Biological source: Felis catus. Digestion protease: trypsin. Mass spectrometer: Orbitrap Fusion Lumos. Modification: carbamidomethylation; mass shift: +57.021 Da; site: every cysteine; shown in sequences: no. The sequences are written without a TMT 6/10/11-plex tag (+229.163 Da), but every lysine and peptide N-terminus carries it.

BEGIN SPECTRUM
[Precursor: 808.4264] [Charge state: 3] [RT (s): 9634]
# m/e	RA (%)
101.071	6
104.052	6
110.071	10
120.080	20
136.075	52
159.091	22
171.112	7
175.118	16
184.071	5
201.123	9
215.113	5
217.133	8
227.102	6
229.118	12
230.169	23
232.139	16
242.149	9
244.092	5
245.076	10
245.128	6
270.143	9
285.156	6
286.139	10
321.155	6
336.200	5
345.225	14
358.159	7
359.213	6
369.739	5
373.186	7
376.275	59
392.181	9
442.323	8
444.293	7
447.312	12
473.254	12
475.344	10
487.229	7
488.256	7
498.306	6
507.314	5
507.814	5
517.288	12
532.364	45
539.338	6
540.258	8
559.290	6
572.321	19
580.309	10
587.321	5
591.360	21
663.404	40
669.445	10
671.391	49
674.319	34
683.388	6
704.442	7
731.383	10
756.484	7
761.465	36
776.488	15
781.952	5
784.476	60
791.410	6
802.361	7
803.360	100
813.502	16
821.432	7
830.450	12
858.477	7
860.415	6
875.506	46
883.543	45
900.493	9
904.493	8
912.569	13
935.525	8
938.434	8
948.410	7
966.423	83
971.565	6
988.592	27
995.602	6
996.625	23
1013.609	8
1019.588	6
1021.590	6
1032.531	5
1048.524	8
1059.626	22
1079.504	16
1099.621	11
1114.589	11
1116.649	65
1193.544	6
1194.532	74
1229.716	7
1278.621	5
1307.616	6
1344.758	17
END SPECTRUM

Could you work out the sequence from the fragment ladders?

With a charge of 3+, the precursor at m/z 808.4264 amounts to 2422.257 Da as a neutral molecule.

y ions in order from the C-terminus, measured from water plus a proton (19.018):
y1 175.118: +156.100 = R
y2 232.139: +57.021 = G
y3 345.225: +113.086 = L/I
y4 444.293: +99.068 = V
y5 591.360: +147.067 = F
y6 704.442: +113.082 = L/I
y7 761.465: +57.023 = G
y8 875.506: +114.041 = N
y9 988.592: +113.086 = L/I
y10 1059.626: +71.034 = A
y11 1116.649: +57.023 = G
y13 1344.758: +228.109 = a gap consistent with D + L/I, or E + V, or M + P
Remaining mass between the last y ion and MH+: 1078.51 = an unassigned stretch

b series from the N-terminal end, starting value H+ (1.007):
b1 359.213: +358.206 = E with the terminal +229.16
b2 488.256: +129.043 = E
b3 559.290: +71.034 = A
b4 674.319: +115.029 = D
b5 803.360: +129.041 = E
b6 966.423: +163.063 = Y
b7 1079.504: +113.081 = L/I
b8 1194.532: +115.028 = D
b9 1307.616: +113.084 = L/I

So the match is EEADEYIDIGALNGIFVLGR, and its mass works out to 2422.258 Da. Telling L from I takes more than these masses.

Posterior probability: 99%
Annotation: 803.360 [b5], 966.423 [b6], 1194.532 [b8], 1116.649 [y11], 136.075 [immonium Y], 875.506 [y8], 761.465 [y7], 674.319 [b4], 988.592 [y9], 230.169 [whole tag], 1059.626 [y10], 591.360 [y5], 120.080 [immonium F], 1344.758 [y13], 175.118 [y1], 232.139 [y2], 1079.504 [b7], 345.225 [y3], 229.118 [ID internal], 1099.621 [y11-NH3], 245.076 [DE internal], 286.139 [DIG internal], 201.123 [ID-CO internal], 392.181 [YID internal], 242.149 [IGA internal], 938.434 [a6], 171.112 [IG internal], 858.477 [y8-NH3], 948.410 [b6-H2O], 488.256 [b2], 444.293 [y4], 704.442 [y6], 559.290 [b3], 285.156 [LNG internal], 971.565 [y9-NH3], 1307.616 [b9], 359.213 [b1], 215.113 [y2-NH3]